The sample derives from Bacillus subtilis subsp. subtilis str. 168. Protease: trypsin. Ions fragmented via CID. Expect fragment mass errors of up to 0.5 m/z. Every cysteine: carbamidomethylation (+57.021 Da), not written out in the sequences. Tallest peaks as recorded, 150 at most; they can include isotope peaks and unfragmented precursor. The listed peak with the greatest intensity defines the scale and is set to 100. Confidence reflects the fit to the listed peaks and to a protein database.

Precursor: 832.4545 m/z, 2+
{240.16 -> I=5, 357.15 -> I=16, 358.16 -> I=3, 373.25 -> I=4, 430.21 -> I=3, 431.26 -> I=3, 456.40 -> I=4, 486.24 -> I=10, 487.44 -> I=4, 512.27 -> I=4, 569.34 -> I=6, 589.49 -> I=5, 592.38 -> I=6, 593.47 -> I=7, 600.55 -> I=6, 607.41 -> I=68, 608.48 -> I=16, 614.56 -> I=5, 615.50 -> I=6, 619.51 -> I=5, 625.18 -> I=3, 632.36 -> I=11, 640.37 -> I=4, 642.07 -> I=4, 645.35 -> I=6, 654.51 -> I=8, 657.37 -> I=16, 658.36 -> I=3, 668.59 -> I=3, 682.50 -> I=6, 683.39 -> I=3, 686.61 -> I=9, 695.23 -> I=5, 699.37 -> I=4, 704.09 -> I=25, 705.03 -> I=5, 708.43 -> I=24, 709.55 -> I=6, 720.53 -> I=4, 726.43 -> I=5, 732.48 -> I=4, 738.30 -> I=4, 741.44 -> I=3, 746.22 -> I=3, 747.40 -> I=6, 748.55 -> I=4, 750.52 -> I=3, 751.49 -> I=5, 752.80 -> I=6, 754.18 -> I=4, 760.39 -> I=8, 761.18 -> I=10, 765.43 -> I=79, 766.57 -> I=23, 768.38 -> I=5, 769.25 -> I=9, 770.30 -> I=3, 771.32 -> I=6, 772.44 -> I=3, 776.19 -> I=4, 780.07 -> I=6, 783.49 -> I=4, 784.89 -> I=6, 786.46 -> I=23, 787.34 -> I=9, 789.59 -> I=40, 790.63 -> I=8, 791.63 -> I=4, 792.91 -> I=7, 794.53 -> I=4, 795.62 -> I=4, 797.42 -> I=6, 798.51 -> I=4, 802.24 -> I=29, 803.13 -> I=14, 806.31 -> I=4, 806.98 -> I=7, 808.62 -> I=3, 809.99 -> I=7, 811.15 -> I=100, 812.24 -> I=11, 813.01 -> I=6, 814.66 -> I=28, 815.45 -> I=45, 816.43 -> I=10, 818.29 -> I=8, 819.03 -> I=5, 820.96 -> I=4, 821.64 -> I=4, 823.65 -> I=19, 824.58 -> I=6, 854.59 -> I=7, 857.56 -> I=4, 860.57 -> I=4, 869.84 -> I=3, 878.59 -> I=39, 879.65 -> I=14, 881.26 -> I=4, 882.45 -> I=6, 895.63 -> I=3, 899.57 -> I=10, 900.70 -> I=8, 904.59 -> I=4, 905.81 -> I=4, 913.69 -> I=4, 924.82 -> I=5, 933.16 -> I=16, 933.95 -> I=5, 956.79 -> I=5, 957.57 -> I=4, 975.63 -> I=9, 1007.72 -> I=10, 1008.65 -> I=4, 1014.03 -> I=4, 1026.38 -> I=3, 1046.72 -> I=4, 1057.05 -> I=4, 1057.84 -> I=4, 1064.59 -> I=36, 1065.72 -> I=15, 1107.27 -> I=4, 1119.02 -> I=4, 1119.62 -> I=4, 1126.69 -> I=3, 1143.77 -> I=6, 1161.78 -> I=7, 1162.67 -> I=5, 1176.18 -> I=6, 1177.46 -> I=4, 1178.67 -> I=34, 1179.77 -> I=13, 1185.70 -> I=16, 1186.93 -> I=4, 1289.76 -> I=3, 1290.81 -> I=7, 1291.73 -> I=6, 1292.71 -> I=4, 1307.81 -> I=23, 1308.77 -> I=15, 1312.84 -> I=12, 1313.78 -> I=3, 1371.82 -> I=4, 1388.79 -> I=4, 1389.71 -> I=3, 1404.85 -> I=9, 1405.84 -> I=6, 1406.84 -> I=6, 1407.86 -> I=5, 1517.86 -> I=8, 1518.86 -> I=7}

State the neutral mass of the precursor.
Computed: 1662.894 Da. Method: (m/z − 1.00728) × 2.

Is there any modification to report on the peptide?
Yes, the peptide has carbamylation on the N-terminus.

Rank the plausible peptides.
{"[Carbamyl]-TIVENGEIGTPHLLK": "85%"}

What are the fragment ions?
b2-H2O 240.16, b3 357.15, b3 isotope 358.16, y3 373.25, b4 486.24, b4 isotope 487.44, y5 607.41, y5 isotope 608.48, b6-NH3 640.37, y12²⁺ 654.51, b6 657.37, b6 isotope 658.36, y13²⁺ 704.09, y6 708.43, y6 isotope 709.55, y7 765.43, y7 isotope 766.57, b7-H2O 768.38, b7 786.46, b7 isotope 787.34, precursor-H2O²⁺ 823.65, y8-H2O 860.57, y8 878.59, y8 isotope 879.65, b8-NH3 882.45, b8 899.57, y9 1007.72, y9 isotope 1008.65, y10 1064.59, y10 isotope 1065.72, y11 1178.67, y11 isotope 1179.77, y12-H2O 1289.76, y12 1307.81, y12 isotope 1308.77, y13-H2O 1388.79, b13 1404.85, b13 isotope 1405.84, y13 1406.84, y13 isotope 1407.86, b14 1517.86, b14 isotope 1518.86

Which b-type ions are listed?
b3, b4, b6, b7, b8, b13 and b14.

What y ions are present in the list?
y3, y5, y6, y7, y8, y9, y10, y11, y12 and y13.

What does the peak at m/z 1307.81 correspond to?
The peak at m/z 1307.81 is the ion y12, which here means the last 12 residues (ENGEIGTPHLLK), charge 1+.

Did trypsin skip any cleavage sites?
None.